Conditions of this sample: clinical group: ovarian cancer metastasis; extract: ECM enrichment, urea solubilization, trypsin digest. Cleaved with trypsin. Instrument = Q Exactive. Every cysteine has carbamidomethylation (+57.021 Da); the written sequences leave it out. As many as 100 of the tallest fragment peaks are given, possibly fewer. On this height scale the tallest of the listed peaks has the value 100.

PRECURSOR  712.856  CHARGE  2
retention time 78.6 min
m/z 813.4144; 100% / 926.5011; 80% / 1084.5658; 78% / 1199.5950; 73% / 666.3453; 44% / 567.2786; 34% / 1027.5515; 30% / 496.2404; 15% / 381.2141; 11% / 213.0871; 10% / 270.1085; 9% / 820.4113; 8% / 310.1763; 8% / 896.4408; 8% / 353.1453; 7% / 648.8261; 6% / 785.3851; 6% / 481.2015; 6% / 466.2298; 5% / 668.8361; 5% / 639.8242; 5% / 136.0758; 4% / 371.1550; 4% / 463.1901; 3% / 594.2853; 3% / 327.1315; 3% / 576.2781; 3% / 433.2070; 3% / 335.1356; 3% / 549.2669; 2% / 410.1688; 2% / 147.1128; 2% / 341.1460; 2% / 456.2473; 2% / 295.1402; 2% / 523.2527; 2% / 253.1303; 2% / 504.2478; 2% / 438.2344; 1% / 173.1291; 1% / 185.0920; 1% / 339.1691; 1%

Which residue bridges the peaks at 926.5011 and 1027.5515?
Observed difference: 101.0504. Matching residue: threonine (T). Residue mass: 101.0477.

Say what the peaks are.
immonium Y: 136.0758
y(1): 147.1128
int(PN[+0.9840]-CO): 185.0920
int(PN[+0.9840]): 213.0871
int(GPN[+0.9840]): 270.1085
y(2): 310.1763
int(GPN[+0.9840]G): 327.1315
b(4): 341.1460
int(PN[+0.9840]GT): 371.1550
y(3): 381.2141
int(FVAD): 433.2070
b(6)-H2O: 481.2015
y(4): 496.2404
y(5)-H2O: 549.2669
y(5): 567.2786
b(7)-H2O: 594.2853
y(12)-H2O++: 639.8242
y(12)++: 648.8261
y(6): 666.3453
y(7): 813.4144
y(8): 926.5011
y(9): 1027.5515
y(10): 1084.5658
y(11): 1199.5950

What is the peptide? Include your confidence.
AGPN[+0.9840]GTLFVADAYK - high

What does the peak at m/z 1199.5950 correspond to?
The peak at m/z 1199.5950 comes from y(11), that is, the last 11 residues (NGTLFVADAYK), charge 1+.